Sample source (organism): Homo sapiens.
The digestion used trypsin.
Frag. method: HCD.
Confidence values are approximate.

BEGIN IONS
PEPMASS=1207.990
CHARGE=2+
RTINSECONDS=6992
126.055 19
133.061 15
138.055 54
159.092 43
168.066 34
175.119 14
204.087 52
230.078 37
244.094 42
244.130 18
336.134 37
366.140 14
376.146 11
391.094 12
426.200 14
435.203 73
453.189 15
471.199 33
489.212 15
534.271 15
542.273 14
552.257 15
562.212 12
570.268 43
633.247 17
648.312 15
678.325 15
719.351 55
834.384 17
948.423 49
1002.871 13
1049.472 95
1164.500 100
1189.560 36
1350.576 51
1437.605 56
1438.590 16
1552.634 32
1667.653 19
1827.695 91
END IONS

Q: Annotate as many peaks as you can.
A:
175.119,y1
648.312,y5
719.351,y6
834.384,y7
948.423,y8
1049.472,y9
1164.500,y10
1350.576,y11
1437.605,y12
1552.634,y13
1667.653,y14
1827.695,y15
489.212,b5
471.199,b5-H2O
570.268,b6-H2O
230.078,int. ND
391.094,int. C(cam)DD
159.092,immonium W

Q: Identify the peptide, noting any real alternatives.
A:
1. GSWGTVC(cam)DDSWDTNDAN(deam)VVC(cam)R (prob. 99%)

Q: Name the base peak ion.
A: Ion y10 is the peak at m/z 1164.500: the last 10 residues (DTNDANVVCR), charge 1+.